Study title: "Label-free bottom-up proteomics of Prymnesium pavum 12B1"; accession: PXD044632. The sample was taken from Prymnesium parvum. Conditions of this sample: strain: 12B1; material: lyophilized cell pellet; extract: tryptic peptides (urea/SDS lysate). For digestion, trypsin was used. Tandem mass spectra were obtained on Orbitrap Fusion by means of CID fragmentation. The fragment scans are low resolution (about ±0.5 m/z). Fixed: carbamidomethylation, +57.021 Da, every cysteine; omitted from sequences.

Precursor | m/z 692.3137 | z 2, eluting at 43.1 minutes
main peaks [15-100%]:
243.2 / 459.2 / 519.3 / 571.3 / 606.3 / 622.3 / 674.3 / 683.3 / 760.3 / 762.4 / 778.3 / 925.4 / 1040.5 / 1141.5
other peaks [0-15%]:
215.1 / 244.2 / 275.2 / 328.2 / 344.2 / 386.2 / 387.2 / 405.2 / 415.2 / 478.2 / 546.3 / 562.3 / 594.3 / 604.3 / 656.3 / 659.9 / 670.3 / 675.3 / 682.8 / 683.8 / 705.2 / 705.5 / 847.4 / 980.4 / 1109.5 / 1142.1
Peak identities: 275.2 (y2 +QK) | 519.3 (y4 +DE) | 606.3 (y5 +S) | 705.5 (y6 +V) | 762.4 (y7 +G) | 925.4 (y8 +Y) | 1040.5 (y9 +D) | 1141.5 (y10 +T) | 571.3 (y10++) | 243.2 (b2 +LE) | 344.2 (b3 +T) | 459.2 (b4 +D) | 622.3 (b5 +Y) | 778.3 (b7 +GV) | 980.4 (b9 +SD) | 1109.5 (b10 +E) | 386.2 (y3-H2O) | 387.2 (y3-NH3) | 562.3 (y10-H2O++) | 604.3 (b5-H2O) | 760.3 (b7-H2O) | 847.4 (b8-H2O) | 215.1 (a2) | 594.3 (a5) | 683.3 (prec-H2O++)
ID: LETDYGVSDEQK
Confidence: firm
Not ruled out: none close
Modifications: none | Explained intensity: 83% | Backbone bonds with an ion: 9 of 11 | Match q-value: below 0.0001 | Organism: Prymnesium parvum